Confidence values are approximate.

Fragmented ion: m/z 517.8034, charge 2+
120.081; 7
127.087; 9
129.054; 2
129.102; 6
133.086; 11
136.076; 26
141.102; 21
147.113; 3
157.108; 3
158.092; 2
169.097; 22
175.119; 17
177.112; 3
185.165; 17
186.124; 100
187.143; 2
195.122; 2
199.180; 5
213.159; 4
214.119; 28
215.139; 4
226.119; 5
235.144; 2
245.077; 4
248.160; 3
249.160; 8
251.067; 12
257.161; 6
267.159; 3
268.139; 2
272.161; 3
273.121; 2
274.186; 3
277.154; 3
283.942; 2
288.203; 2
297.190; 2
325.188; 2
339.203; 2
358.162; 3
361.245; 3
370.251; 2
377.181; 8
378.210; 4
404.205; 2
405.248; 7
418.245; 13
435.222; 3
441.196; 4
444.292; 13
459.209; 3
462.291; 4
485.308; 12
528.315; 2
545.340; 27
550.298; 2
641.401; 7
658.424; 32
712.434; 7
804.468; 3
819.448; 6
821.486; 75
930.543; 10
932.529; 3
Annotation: a(2) (186.124); y(7) (821.486); y(6) (658.424); b(2) (214.119); y(5) (545.340); immonium Y (136.076); y(1) (175.119); y(4) (444.292); b(3) (377.181); int(YL-CO) (249.160); y(6)-NH3 (641.401); y(2)-NH3 (257.161); int(LT) (215.139); int(YLTG) (435.222); y(2) (274.186); int(YL) (277.154); int(LTG) (272.161); y(7)-NH3 (804.468); y(1)-H2O (157.108); y(5)-NH3 (528.315); y(1)-NH3 (158.092); int(LT-CO) (187.143)
Assignment: NVYLTGIVR (prob. 0.99)
Formula: C47H79N13O13 | Mass error: +0.2 ppm | Explained intensity: 61% | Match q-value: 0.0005 | Precursor neutral mass: 1033.592 Da
Probably co-isolated: VLDELTLTK (2+, m/z 516.30): y(1) (147.113); b(2) (213.159); y(2) (248.160); y(3) (361.245); y(4) (462.291); y(7) (819.448); y(8) (932.529)

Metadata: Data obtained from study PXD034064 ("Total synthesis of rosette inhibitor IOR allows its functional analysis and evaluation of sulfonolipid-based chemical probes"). The protease here was trypsin.